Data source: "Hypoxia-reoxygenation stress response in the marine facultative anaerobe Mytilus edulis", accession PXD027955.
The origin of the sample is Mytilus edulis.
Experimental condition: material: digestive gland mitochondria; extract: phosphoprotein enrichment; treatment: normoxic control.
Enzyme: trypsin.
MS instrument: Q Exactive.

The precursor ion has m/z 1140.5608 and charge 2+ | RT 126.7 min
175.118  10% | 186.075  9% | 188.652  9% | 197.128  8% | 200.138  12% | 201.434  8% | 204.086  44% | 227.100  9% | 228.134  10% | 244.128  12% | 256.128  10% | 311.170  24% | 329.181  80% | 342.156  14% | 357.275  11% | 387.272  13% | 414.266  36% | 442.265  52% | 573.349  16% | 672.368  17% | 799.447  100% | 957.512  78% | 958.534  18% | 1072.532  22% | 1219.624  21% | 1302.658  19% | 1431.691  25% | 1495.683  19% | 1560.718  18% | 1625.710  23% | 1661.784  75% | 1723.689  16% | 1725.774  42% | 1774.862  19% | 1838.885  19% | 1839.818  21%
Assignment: LTNIITEEM(ox)FDGTPEWIVR
Reliability: 0.99
Competing matches: none found
Modified residues: oxidation on M9; Precursor mass error: -3.2 ppm; Intensity explained: 73%; Bond coverage: 11 of 18; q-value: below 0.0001; Neutral mass: 2279.107 Da; Order taken from the database: L1-N3, T6-E7, E8-M9, G12-T13, P14-E15, I17-V18
Matched peaks: 175.118 (y1) | 197.128 (b2-H2O) | 200.138 (int. NI-CO) | 227.100 (int. PE) | 228.134 (int. NI) | 256.128 (int. GTP) | 311.170 (b3-H2O) | 329.181 (b3) | 387.272 (y3) | 442.265 (b4) | 573.349 (y4) | 799.447 (y6) | 957.512 (y8) | 1072.532 (y9) | 1219.624 (y10) | 1431.691 (y12-CH4SO) | 1495.683 (y12) | 1560.718 (b14-H2O) | 1661.784 (y14-CH4SO) | 1725.774 (y14) | 1774.862 (y15-CH4SO) | 1838.885 (y15)